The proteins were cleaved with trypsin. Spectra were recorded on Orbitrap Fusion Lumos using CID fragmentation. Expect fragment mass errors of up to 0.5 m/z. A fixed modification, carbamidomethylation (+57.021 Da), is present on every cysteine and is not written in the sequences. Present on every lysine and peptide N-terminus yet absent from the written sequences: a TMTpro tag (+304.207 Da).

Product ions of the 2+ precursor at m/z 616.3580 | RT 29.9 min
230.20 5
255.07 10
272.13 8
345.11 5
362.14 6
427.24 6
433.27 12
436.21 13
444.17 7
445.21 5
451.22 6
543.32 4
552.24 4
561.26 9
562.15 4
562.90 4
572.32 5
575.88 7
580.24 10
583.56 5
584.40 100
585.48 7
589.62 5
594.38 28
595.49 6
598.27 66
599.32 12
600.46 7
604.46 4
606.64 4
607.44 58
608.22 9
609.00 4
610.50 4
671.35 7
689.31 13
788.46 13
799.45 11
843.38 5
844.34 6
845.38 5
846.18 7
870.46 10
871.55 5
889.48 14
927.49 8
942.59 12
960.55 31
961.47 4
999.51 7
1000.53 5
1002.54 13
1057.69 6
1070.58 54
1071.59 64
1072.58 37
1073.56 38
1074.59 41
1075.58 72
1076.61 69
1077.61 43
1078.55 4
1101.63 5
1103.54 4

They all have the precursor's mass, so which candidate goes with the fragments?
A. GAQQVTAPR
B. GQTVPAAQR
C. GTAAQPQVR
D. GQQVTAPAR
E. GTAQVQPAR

It is A, GAQQVTAPR. Series b and y, matched ions: 15 for A, 6 for B, 4 for C, 5 for D and 5 for E.

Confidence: high
Peaks accounted for: y2-NH3 at 255.07, y2 at 272.13, b1 at 362.14, b2 at 433.27, y8++ at 436.21, y4 at 444.17, b3 at 561.26, b3 isotope at 562.15, prec-H2O++ at 607.44, b4 at 689.31, b5 at 788.46, y7 at 799.45, y8 at 870.46, b6 at 889.48, b7-H2O at 942.59, b7 at 960.55, b7 isotope at 961.47, b8 at 1057.69